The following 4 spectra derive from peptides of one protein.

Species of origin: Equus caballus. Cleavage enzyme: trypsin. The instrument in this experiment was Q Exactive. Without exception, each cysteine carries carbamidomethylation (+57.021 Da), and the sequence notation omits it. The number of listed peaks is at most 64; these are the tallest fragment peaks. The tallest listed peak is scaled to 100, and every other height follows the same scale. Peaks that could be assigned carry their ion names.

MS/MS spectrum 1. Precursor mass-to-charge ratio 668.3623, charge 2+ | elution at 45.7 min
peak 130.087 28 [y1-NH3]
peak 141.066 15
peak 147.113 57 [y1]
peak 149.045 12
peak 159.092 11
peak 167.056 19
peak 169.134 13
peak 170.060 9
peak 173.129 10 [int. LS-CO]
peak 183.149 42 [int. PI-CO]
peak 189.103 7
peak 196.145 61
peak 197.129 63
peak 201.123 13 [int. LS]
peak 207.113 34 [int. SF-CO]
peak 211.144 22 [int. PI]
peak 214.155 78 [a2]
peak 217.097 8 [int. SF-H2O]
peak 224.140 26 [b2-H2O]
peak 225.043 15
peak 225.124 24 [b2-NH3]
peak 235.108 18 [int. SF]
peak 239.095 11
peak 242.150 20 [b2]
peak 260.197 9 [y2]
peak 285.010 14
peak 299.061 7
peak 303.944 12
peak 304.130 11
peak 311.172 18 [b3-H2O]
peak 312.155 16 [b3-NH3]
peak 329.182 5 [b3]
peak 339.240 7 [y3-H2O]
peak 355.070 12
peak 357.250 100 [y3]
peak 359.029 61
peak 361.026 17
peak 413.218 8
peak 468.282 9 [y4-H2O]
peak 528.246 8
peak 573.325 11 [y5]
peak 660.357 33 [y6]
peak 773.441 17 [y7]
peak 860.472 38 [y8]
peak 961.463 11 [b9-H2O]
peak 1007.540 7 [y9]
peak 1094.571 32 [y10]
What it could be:
1) QLSFSLSSEPIK - 0.99

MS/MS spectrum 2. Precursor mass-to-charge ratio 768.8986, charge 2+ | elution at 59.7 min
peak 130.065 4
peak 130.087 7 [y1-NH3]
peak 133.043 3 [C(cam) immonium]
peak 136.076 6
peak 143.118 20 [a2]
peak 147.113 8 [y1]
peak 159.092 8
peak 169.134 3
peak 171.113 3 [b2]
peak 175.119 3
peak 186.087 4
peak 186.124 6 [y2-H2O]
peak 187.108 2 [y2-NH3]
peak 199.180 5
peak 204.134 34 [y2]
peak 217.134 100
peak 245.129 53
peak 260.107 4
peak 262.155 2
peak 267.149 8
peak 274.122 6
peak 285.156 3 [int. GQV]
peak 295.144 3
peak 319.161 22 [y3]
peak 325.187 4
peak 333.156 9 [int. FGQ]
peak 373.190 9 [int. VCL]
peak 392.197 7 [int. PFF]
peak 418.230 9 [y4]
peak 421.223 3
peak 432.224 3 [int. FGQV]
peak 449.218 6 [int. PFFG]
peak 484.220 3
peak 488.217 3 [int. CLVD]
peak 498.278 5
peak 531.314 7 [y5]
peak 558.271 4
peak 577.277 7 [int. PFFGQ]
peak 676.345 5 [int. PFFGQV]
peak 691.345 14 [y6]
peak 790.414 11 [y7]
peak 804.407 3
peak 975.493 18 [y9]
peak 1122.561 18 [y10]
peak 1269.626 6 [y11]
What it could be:
1) GIPFFGQVCLVDGK - 0.99

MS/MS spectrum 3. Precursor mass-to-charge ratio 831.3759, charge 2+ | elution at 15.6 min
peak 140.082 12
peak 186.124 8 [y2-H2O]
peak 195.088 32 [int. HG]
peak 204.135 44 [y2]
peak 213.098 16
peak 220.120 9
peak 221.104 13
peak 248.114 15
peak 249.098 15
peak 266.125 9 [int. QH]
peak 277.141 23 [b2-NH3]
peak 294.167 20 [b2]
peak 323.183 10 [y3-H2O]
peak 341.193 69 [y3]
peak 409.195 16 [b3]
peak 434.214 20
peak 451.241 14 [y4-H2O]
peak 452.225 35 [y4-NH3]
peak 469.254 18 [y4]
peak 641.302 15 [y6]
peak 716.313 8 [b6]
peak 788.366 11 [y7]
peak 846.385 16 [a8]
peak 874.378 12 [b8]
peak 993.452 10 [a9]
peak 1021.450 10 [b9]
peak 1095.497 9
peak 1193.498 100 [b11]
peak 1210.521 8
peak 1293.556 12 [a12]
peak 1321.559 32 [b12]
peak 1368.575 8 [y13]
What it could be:
1) HRDGSYSAFGDQHGK - 0.99

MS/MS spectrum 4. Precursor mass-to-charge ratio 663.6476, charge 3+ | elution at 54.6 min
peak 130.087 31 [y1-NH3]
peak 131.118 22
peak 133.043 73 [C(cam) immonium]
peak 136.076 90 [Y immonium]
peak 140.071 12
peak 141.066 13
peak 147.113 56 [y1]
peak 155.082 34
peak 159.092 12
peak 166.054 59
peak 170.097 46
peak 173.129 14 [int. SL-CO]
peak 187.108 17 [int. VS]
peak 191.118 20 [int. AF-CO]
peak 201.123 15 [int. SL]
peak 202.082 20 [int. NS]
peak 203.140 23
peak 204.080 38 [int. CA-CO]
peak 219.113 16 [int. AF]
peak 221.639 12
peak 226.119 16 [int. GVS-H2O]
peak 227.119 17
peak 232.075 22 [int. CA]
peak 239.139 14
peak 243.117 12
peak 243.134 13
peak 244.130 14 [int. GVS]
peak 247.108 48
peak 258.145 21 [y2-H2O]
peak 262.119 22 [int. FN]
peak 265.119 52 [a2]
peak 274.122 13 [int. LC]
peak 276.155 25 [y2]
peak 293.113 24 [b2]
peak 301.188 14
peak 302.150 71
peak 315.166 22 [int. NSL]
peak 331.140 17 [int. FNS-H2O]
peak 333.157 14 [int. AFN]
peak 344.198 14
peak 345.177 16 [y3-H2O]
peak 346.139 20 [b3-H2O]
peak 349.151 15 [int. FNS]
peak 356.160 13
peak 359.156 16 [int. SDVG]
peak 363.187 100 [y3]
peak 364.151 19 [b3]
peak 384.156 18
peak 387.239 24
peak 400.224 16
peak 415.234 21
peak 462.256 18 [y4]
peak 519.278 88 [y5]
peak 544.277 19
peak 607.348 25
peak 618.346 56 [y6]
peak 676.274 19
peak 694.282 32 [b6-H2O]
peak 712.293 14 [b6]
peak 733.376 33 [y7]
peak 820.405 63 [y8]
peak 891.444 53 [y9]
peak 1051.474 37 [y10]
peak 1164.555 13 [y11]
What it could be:
1) EYAFNSLLCASDVGVSEK - 0.99

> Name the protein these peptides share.
Alpha-2-macroglobulin (A2M, F6QAD8).

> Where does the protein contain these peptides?
QLSFSLSSEPIK (189-200), GIPFFGQVCLVDGK (363-376), EYAFNSLLCASDVGVSEK (908-925), HRDGSYSAFGDQHGK (1015-1029).

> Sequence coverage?
4% (59 of 1467 residues).